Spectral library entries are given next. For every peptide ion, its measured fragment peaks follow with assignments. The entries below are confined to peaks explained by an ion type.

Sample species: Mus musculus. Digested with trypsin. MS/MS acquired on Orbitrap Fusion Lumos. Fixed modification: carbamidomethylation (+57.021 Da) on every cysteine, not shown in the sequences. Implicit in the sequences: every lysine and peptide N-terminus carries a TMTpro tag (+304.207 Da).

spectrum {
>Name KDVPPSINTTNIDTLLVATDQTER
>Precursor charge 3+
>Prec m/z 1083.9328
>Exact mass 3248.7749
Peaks
175.12|135 [y1],216.10|33 [int. NT],282.14|46 [int. PPS],305.21|82 [cleaved tag],312.15|38 [int. DVP],330.17|26 [int. IDT],388.18|28 [y3-NH3],395.23|40 [int. PPSI],509.27|44 [int. PPSIN],515.26|38 [y4-H2O]
516.24|30 [y4-NH3],533.27|327 [y4],737.51|97 [b1],749.34|78 [y6],820.38|247 [y7],852.54|1000 [b2],919.45|236 [y8],923.62|112 [a3],951.61|647 [b3],1032.53|279 [y9]
1048.66|146 [b4],1145.61|122 [y10],1204.75|34 [a6],1214.74|69 [b6-H2O],1232.75|199 [b6],1246.66|360 [y11],1317.83|41 [a7],1327.82|33 [b7-H2O],1345.83|116 [b7],1361.69|279 [y12]
1459.87|180 [b8],1474.77|100 [y13],1542.91|52 [b9-H2O],1560.92|73 [b9],1588.81|122 [y14],1643.96|95 [b10-H2O],1661.97|27 [b10],1689.86|67 [y15],1776.01|102 [b11],1904.94|40 [y17]
2004.12|28 [b13]
}
Certainty: 99%

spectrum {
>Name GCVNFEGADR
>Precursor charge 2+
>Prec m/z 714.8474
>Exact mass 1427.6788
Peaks
112.09|72 [immonium R-NH3],120.08|139 [immonium F],158.09|188 [y1-NH3],175.12|1000 [y1],244.09|49 [int. GAD],273.12|178 [y2-NH3],290.15|48 [y2],305.21|216 [cleaved tag],334.14|70 [int. FEG],361.18|50 [y3]
362.24|92 [b1],374.15|91 [int. CVN],401.18|97 [y4-NH3],418.20|693 [y4],494.27|66 [a2],522.27|291 [b2],530.22|52 [y5-NH3],547.25|112 [y5],593.34|62 [a3],621.34|152 [b3]
694.32|126 [y6],707.38|55 [a4],735.38|244 [b4],791.33|126 [y7-NH3],808.36|103 [y7],907.43|73 [y8],1011.49|70 [b6],1067.46|59 [y9],1428.69|386 [precursor]
}
Certainty: 99%

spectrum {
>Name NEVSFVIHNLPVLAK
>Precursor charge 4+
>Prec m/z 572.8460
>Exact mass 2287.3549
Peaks
110.07|182 [immonium H],120.08|276 [immonium F],251.15|41 [int. IH],252.11|97 [int. HN],305.21|124 [cleaved tag],365.19|93 [int. IHN],451.32|890 [y1],522.36|758 [y2],635.44|235 [y3],881.47|54 [b5]
952.54|41 [a6],980.54|208 [b6],1093.62|283 [b7],1202.69|140 [a8],1230.68|422 [b8],1316.73|147 [a9],1327.70|136 [b9-NH3],1344.72|1000 [b9],1429.81|247 [a10],1440.78|85 [b10-NH3]
1457.81|708 [b10],1554.86|126 [b11],1653.93|86 [b12]
}
Certainty: 99%

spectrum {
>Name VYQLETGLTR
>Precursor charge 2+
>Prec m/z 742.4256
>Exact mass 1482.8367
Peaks
136.08|795 [immonium Y],158.09|192 [y1-NH3],175.12|961 [y1],259.14|362 [y2-NH3],276.17|115 [y2],305.21|1000 [cleaved tag],371.19|108 [int. QLE],372.22|118 [y3-NH3],376.29|421 [a1],404.28|774 [b1]
405.21|148 [int. YQL],446.27|191 [y4],547.32|696 [y5],567.34|311 [b2],676.36|103 [y6],695.40|488 [b3],789.44|158 [y7],808.49|291 [b4],917.50|126 [y8],937.53|164 [b5]
1080.57|673 [y9],1095.60|95 [b7]
}
Certainty: 99%